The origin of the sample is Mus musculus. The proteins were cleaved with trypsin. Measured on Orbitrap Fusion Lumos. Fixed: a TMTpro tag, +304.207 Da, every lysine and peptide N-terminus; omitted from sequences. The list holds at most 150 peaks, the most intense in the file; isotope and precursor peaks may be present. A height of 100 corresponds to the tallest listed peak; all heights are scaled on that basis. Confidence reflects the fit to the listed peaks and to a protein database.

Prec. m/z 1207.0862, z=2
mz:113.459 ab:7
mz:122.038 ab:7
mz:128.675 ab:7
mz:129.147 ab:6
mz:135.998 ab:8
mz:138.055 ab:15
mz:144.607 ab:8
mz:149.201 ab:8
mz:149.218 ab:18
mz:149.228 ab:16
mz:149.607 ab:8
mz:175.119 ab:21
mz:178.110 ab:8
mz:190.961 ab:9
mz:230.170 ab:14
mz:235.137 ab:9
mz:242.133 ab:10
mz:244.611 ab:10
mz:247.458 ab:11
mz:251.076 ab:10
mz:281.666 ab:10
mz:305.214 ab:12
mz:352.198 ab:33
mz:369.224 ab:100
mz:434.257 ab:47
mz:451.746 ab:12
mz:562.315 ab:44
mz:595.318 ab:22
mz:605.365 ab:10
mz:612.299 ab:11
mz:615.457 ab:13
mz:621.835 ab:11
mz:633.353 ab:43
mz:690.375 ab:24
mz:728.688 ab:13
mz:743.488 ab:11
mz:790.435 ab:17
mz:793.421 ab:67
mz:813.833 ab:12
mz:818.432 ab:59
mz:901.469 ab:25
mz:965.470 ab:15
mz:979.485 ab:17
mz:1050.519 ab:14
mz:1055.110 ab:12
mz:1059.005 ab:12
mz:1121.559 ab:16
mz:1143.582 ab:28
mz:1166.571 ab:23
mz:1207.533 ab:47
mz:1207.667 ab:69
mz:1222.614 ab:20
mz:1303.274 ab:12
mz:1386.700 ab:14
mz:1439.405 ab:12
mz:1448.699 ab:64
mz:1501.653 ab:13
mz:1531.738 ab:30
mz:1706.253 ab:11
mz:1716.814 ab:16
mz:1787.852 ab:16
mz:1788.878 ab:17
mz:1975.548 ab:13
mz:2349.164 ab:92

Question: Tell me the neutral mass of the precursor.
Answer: 2412.158 Da, i.e. (m/z − 1.00728) × 2.

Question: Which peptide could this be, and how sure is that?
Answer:
* EQAGQM[+15.9949]PETAAGEPTPEPPR - 99%

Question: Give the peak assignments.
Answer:
175.119: y1
305.214: cleaved tag
352.198: y3-17
369.224: y3
434.257: b1
562.315: b2
595.318: y5
633.353: b3
690.375: b4
790.435: a5
793.421: y7
818.432: b5
901.469: b6-64
965.470: b6
979.485: y9
1050.519: y10
1121.559: y11
1222.614: y12
1448.699: y14
1531.738: y15-64
1716.814: y17-64
1787.852: y18-64

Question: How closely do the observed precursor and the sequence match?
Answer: That is an error of +1.1 ppm, since the calculated m/z is 1207.0849.